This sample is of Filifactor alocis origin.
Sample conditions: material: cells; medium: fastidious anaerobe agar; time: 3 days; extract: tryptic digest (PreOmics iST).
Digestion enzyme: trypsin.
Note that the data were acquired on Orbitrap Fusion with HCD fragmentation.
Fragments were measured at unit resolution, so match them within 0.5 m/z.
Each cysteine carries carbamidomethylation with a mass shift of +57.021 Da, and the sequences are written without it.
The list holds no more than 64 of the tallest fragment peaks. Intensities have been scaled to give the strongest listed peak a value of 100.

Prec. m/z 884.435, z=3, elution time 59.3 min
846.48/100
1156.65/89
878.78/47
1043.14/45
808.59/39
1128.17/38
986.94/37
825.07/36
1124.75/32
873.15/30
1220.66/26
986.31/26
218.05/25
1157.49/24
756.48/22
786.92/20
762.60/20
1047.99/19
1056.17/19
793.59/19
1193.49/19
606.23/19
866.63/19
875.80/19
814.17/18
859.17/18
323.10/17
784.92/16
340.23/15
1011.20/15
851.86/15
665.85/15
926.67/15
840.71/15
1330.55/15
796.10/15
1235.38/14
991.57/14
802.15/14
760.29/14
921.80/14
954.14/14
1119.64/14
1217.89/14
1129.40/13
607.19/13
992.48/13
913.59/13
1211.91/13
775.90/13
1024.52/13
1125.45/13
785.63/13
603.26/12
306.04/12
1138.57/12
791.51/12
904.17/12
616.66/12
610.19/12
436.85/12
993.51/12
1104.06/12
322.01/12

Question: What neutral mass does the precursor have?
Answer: Neutral mass: 2650.283 Da; formula: (m/z − 1.00728) × 3.

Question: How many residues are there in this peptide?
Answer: Peptide length = 24 residues.

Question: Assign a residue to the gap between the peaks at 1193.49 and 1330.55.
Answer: The gap is 137.06, which matches histidine (H), residue mass 137.06.

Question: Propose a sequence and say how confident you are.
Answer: {"NPQGGIIEQEAAIHHSNVM(ox)LYDAK": "near certain"}

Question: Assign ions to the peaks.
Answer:
- y(2)+, 218.05
- b(3)-H2O+, 322.01
- b(3)-NH3+, 323.10
- b(3)+, 340.23
- y(11)++, 665.85
- y(6)+, 756.48
- y(14)++, 793.59
- y(22)+++, 814.17
- y(23)+++, 846.48
- parent-H2O+++, 878.78
- y(16)++, 921.80
- y(17)++, 986.94
- y(18)++, 1043.14
- y(20)++, 1128.17
- y(21)++, 1156.65
- y(10)+, 1193.49
- b(22)++, 1217.89
- y(22)++, 1220.66
- y(11)+, 1330.55

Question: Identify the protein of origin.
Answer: Large ribosomal subunit protein uL24 (rplX, D6GQ61), residues 49 to 72.

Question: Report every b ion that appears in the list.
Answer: b3 and b22.

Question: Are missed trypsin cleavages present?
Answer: There are none.

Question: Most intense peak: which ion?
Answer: Peak m/z 846.48 -> y(23)+++: the last 23 residues (PQGGIIEQEAAIHHSNVMLYDAK), charge 3+.